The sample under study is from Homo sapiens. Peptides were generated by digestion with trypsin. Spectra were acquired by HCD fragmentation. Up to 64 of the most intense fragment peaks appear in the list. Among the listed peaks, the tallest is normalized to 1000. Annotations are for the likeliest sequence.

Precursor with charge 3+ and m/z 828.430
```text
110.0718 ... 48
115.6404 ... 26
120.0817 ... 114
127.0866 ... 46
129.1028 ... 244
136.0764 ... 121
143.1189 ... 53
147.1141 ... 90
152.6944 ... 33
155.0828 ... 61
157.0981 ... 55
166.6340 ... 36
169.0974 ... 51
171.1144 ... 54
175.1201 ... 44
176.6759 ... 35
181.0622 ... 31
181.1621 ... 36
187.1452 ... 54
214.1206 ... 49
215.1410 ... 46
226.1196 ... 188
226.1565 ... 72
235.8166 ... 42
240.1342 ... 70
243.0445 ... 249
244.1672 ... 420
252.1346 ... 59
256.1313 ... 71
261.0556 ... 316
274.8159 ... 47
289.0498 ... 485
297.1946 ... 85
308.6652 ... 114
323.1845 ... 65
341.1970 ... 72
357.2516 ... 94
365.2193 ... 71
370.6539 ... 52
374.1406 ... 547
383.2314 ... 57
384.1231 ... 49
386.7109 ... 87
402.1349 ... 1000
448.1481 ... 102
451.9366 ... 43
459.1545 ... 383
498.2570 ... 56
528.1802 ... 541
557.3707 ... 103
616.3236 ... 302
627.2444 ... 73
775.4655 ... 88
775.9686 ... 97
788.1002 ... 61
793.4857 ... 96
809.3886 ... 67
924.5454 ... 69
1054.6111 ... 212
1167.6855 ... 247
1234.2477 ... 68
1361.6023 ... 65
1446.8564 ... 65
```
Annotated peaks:
110.07,immonium H
120.08,immonium F
129.10,y(1)-H2O
147.11,y(1)
226.16,y(2)-H2O
244.17,y(2)
357.25,y(3)
557.37,y(5)
775.47,y(14)++
775.97,y(14)++ isotope
793.49,y(7)
1054.61,y(9)
1167.69,y(10)
Rank 1: C[+57.0215]ELGSVNSSPATIINFHVTVLPK
Chance of being right: 90%
Modified residues: carbamidomethylation on C1; Elemental formula: C110H179N29O34S; Calculated monoisotopic mass: 2482.2890 Da; Bond coverage: 8 of 22; Organism: Homo sapiens; Measured neutral mass: 2482.268 Da